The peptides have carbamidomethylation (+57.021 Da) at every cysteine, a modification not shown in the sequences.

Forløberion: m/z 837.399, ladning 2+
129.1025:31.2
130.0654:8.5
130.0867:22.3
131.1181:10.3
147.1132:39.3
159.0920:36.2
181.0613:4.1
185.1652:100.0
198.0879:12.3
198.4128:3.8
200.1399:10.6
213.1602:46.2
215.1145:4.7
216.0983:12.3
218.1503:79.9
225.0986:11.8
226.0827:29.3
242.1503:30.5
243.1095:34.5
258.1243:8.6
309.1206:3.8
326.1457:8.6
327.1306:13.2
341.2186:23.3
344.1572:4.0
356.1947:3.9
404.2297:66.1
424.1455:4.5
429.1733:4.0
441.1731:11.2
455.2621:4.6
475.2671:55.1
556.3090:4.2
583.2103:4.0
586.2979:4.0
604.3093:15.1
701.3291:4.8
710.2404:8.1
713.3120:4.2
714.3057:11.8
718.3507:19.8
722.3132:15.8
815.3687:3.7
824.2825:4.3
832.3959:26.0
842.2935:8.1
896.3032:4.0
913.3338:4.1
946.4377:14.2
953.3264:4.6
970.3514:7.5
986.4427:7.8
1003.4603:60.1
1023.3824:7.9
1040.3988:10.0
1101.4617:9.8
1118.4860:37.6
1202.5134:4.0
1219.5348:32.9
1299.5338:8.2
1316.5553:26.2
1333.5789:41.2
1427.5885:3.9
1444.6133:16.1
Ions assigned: [(147.1132, "y1 +K"), (218.1503, "y2 +A"), (404.2297, "y3 +W"), (475.2671, "y4 +A"), (604.3093, "y5 +E"), (718.3507, "y6 +N"), (832.3959, "y7 +N"), (946.4377, "y8 +N"), (1003.4603, "y9 +G"), (1118.4860, "y10 +D"), (1219.5348, "y11 +T"), (1333.5789, "y12 +N"), (213.1602, "b2 +VL"), (341.2186, "b3 +Q"), (455.2621, "b4 +N"), (556.3090, "b5 +T"), (129.1025, "y1-H2O"), (130.0867, "y1-NH3"), (200.1399, "y2-H2O"), (586.2979, "y5-H2O"), (701.3291, "y6-NH3"), (815.3687, "y7-NH3"), (986.4427, "y9-NH3"), (1101.4617, "y10-NH3"), (1202.5134, "y11-NH3"), (1316.5553, "y12-NH3"), (1444.6133, "y13-NH3"), (722.3132, "y13-H2O++"), (185.1652, "a2"), (198.0879, "internal NT-H2O"), (215.1145, "internal QN-CO"), (216.0983, "internal NT"), (242.1503, "internal LQ"), (243.1095, "internal QN"), (258.1243, "internal AW"), (326.1457, "internal QNT-H2O"), (344.1572, "internal QNT"), (356.1947, "internal LQN"), (429.1733, "internal NNEA"), (159.0920, "W immonium")]
Putative peptide: VLQNTDGNNNEAWAK
Probability: 0.50
Alternatives: VIQNTDGNNNEAWAK (0.50)
The I/L forms fit the peaks equally well.
Measured neutral mass: 1672.783 Da

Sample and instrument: The biological source of the sample is Homo sapiens. Sample details: material: sputum. enzyme=trypsin. The instrument in this experiment was Q Exactive HF.